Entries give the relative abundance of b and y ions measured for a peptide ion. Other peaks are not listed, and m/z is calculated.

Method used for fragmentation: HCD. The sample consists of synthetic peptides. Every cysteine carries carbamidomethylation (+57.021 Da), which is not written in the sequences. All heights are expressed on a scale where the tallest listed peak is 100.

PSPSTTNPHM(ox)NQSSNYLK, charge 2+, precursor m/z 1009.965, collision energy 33
  [147.113,5.4] [y1]
  [185.092,23.0] [b2]
  [260.197,8.1] [y2]
  [369.177,16.2] [b4]
  [423.260,8.1] [y3]
  [537.303,6.8] [y4]
  [619.285,5.4] [y10(2+)]
  [685.315,27.0] [b7]
  [711.367,17.6] [y6]
  [798.839,20.3] [b15(2+)]
  [825.881,5.4] [y14(2+)]
  [839.426,5.4] [y7]
  [880.371,16.2] [b16(2+)]
  [917.923,100.0] [y16(2+)]
  [919.427,20.3] [b9]
  [936.913,8.1] [b17(2+)]
  [953.469,32.4] [y8]
  [961.439,21.6] [y17(2+)]
  [1237.563,6.8] [y10]
  [1334.616,59.5] [y11]

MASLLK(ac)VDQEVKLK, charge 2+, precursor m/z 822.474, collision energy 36
  [147.113,29.0] [y1]
  [203.085,65.0] [b2]
  [260.197,37.0] [y2]
  [290.117,100.0] [b3]
  [388.292,59.0] [y3]
  [403.201,21.0] [b4]
  [487.360,38.0] [y4]
  [516.285,4.0] [b5]
  [564.835,14.0] [y9(2+)]
  [616.403,19.0] [y5]
  [621.377,4.0] [y10(2+)]
  [686.391,9.0] [b6]
  [721.435,3.0] [y12(2+)]
  [744.461,31.0] [y6]
  [859.488,71.0] [y7]
  [958.557,95.0] [y8]
  [1128.662,94.0] [y9]
  [1241.746,56.0] [y10]
  [1354.830,7.0] [y11]
  [1441.862,10.0] [y12]

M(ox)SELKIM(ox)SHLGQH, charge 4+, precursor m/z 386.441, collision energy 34
  [156.077,100.0] [y1]
  [227.624,3.0] [y4(2+)]
  [235.075,4.0] [b2]
  [284.135,2.0] [y2]
  [296.154,9.0] [y5(2+)]
  [339.670,6.0] [y6(2+)]
  [341.157,26.0] [y3]
  [356.187,4.0] [y9(3+)]
  [364.117,2.0] [b3]
  [393.882,5.0] [y10(3+)]
  [413.187,8.0] [y7(2+)]
  [454.241,20.0] [y4]
  [463.228,3.0] [b12(3+)]
  [469.729,12.0] [y8(2+)]
  [476.728,1.0] [b8(2+)]
  [533.777,8.0] [y9(2+)]
  [591.300,5.0] [y5]
  [678.332,6.0] [y6]
  [825.367,3.0] [y7]
  [938.451,1.0] [y8]

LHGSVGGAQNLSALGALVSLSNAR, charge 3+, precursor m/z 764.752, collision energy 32
  [175.119,14.0] [y1]
  [246.156,7.0] [y2]
  [251.150,14.0] [b2]
  [308.172,2.0] [b3]
  [340.180,4.0] [b8(2+)]
  [360.199,17.0] [y3]
  [395.204,3.0] [b4]
  [404.209,7.0] [b9(2+)]
  [447.231,46.0] [y4]
  [461.230,28.0] [b10(2+)]
  [494.272,8.0] [b5]
  [517.773,25.0] [b11(2+)]
  [551.294,5.0] [b6]
  [560.315,31.0] [y5]
  [561.289,15.0] [b12(2+)]
  [596.807,16.0] [b13(2+)]
  [608.315,8.0] [b7]
  [647.347,100.0] [y6]
  [653.349,8.0] [b14(2+)]
  [679.352,16.0] [b8]
  [681.860,26.0] [b15(2+)]
  [717.378,23.0] [b16(2+)]
  [746.416,87.0] [y7]
  [773.920,3.0] [b17(2+)]
  [807.411,18.0] [b9]
  [823.455,2.0] [b18(2+)]
  [859.500,40.0] [y8]
  [921.454,24.0] [b10]
  [930.537,24.0] [y9]
  [987.558,90.0] [y10]
  [1034.538,11.0] [b11]
  [1100.642,20.0] [y11]
  [1121.570,6.0] [b12]
  [1171.679,11.0] [y12]
  [1192.607,15.0] [b13]
  [1258.711,17.0] [y13]
  [1305.691,4.0] [b14]
  [1362.712,2.0] [b15]
  [1433.750,6.0] [b16]
  [1546.834,1.0] [b17]

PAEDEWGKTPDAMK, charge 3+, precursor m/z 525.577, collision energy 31
  [147.113,43.0] [y1]
  [169.097,32.0] [b2]
  [278.153,14.0] [y2]
  [281.139,7.0] [y5(2+)]
  [298.140,12.0] [b3]
  [331.663,2.0] [y6(2+)]
  [349.190,37.0] [y3]
  [395.710,5.0] [y7(2+)]
  [413.167,24.0] [b4]
  [424.221,7.0] [y8(2+)]
  [457.206,2.0] [b8(2+)]
  [464.217,5.0] [y4]
  [507.730,8.0] [b9(2+)]
  [517.260,19.0] [y9(2+)]
  [542.209,25.0] [b5]
  [561.270,58.0] [y5]
  [581.782,10.0] [y10(2+)]
  [613.770,14.0] [b11(2+)]
  [639.295,19.0] [y11(2+)]
  [649.288,7.0] [b12(2+)]
  [662.318,45.0] [y6]
  [703.816,46.0] [y12(2+)]
  [728.289,8.0] [b6]
  [739.335,100.0] [y13(2+)]
  [785.310,7.0] [b7]
  [790.413,11.0] [y7]
  [847.434,38.0] [y8]
  [913.405,6.0] [b8]
  [1014.453,4.0] [b9]
  [1033.514,10.0] [y9]
  [1162.556,2.0] [y10]
  [1277.583,2.0] [y11]
  [1297.570,2.0] [b12]